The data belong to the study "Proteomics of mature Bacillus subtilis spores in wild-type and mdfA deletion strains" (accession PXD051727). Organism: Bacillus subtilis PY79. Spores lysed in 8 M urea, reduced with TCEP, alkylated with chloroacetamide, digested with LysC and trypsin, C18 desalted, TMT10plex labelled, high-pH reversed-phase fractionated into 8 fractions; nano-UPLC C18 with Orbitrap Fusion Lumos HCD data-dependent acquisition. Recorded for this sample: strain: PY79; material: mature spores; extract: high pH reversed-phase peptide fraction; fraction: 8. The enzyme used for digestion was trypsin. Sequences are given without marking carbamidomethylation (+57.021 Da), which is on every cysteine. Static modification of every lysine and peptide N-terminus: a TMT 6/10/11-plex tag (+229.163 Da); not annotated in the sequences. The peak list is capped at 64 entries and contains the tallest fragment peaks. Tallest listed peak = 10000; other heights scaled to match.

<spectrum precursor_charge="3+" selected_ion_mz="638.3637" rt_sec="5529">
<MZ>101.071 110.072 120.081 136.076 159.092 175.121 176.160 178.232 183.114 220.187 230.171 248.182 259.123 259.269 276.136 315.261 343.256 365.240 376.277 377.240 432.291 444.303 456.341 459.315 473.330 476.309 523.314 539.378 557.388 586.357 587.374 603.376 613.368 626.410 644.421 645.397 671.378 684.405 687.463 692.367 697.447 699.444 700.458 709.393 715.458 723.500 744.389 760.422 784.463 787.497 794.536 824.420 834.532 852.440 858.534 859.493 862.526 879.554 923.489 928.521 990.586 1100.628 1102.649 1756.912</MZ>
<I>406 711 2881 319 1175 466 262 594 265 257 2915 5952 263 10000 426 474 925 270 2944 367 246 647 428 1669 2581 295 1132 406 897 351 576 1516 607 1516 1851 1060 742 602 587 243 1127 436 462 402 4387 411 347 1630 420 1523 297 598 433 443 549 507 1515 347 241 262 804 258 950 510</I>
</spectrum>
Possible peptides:
* ITLSAFQVDWM[Oxidation]K - 0.90
Modified residues: oxidation on M11
Calculated mass: 1912.0534 Da
Error: +8.3 ppm
Explained intensity: 49%
Backbone bonds with an ion: 11 of 11
Source protein: Alanine racemase 2 (alr2, P94494)
Residues: 101-112
Taxon: Bacillus subtilis
Order not fixed by the main ion series: none
Peaks accounted for: 376.277 y_1 | 523.314 y_2 | 709.393 y_3 | 824.420 y_4 | 923.489 y_5 | 343.256 b_1 | 444.303 b_2 | 557.388 b_3 | 644.421 b_4 | 715.458 b_5 | 862.526 b_6 | 990.586 b_7 | 459.315 y_2-64 | 645.397 y_3-64 | 692.367 y_3-17 | 760.422 y_4-64 | 859.493 y_5-64 | 539.378 b_3-18 | 626.410 b_4-18 | 697.447 b_5-18 | 315.261 a_1 | 687.463 a_5 | 834.532 a_6 | 101.071 immonium Q | 120.081 immonium F | 159.092 immonium W | 230.171 tag ion